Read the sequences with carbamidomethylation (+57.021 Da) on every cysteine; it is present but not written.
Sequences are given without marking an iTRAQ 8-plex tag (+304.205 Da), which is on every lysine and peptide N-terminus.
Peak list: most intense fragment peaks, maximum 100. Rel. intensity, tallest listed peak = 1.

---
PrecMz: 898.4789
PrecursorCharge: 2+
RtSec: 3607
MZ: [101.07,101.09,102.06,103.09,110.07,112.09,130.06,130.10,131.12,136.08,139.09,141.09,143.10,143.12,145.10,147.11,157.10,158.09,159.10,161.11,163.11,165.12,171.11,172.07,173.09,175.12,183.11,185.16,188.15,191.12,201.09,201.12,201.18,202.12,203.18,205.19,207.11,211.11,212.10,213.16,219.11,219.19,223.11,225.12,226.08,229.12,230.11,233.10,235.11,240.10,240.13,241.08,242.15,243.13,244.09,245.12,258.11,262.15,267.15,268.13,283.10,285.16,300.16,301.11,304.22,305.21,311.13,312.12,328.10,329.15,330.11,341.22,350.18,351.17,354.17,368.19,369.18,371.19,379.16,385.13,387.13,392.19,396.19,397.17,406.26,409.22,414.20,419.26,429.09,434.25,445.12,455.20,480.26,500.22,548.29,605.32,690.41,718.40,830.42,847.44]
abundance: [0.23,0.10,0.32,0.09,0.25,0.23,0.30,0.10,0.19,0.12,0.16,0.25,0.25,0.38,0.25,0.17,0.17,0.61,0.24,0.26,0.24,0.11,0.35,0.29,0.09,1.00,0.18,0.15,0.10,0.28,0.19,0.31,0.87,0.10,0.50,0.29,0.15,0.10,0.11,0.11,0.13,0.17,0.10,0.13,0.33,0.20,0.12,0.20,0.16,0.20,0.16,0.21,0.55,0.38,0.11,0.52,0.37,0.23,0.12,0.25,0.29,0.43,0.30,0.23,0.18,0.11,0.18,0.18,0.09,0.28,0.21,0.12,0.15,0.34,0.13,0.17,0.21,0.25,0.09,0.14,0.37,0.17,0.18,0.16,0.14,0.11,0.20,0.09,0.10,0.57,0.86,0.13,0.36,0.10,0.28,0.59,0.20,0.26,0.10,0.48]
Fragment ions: 175.12 y1 +R, 262.15 y2 +S, 409.22 y3 +F, 480.26 y4 +A, 369.18 y6++ +QE, 434.25 b1 +E, 548.29 b2 +N, 605.32 b3 +G, 718.40 b4 +L, 847.44 b5 +E, 158.09 y1-NH3, 245.12 y2-NH3, 392.19 y3-NH3, 830.42 b5-NH3, 406.26 a1, 690.41 a4, 285.16 internal-NGL, 300.16 internal-GLE, 311.13 internal-QEA-H2O, 329.15 internal-QEA, 341.22 internal-VLQ, 371.19 internal-LQE, 414.20 internal-NGLE, 101.07 Imm-Q, 102.06 Imm-E, 112.09 Imm-R-NH3, 305.21 tag ion
Call: ENGLEVLQEAFSR (0.99)
Calculated mass: 1794.9419 Da
Bonds covered: 10 of 12
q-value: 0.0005
Source protein: DnaJ heat shock protein family (Hsp40) member C13 (Dnajc13, A0A8I6AFJ7)
Position in protein: 1451-1463
Measured neutral mass: 1794.943 Da
Order not shown by the fragments: V6-L7, Q8-E9

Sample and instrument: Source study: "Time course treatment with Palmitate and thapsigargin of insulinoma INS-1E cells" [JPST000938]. Sample: Rattus rattus. Recorded for this sample: material: INS-1E insulinoma cells; strain: INS-1E. Proteins were subjected to digestion with trypsin. MS2 spectra: HCD, acquired on LTQ Orbitrap Velos.